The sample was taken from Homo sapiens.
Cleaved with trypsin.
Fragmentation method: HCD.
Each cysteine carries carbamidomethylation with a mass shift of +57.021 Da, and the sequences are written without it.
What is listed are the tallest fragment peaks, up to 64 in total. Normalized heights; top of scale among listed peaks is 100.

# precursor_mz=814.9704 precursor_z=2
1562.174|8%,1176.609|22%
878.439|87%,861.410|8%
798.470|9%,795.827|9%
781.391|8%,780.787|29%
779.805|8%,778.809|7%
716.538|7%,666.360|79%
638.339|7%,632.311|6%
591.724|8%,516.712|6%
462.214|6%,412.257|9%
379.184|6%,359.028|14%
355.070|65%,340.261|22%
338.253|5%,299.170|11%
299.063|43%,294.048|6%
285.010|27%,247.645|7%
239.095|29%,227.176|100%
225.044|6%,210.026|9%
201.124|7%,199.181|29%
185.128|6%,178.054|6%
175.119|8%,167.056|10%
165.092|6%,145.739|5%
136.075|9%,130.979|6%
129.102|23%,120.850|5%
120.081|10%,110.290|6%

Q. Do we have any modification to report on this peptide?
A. Yes (deamidation on N9).

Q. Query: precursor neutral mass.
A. 1627.926 Da = 2 × (m/z − 1.00728).

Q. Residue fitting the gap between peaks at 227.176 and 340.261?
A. The distance between the peaks is 113.085, which fits the residue mass of leucine or isoleucine (L/I), 113.084.

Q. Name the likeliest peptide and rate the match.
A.
- ILLLGQIPN[Deamidated]TNIYR - 95%

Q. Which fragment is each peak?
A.
* 136.075 = imm(Y)
* 175.119 = y1
* 199.181 = a2
* 227.176 = b2
* 299.170 = internal-LGQ
* 340.261 = b3
* 412.257 = internal-LLGQ
* 666.360 = y5
* 781.391 = y6
* 861.410 = y7-NH3
* 878.439 = y7
* 1176.609 = y10

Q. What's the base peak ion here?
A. m/z 227.176 corresponds to b2, i.e. the first 2 residues (IL), charge 1+.

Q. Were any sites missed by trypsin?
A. Count: 0.

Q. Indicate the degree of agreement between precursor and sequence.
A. Theoretical m/z = 814.9721, thus error = -2.1 ppm.

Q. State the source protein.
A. Testis anion transporter 1 (SLC26A8, Q96RN1), residues 526 to 539.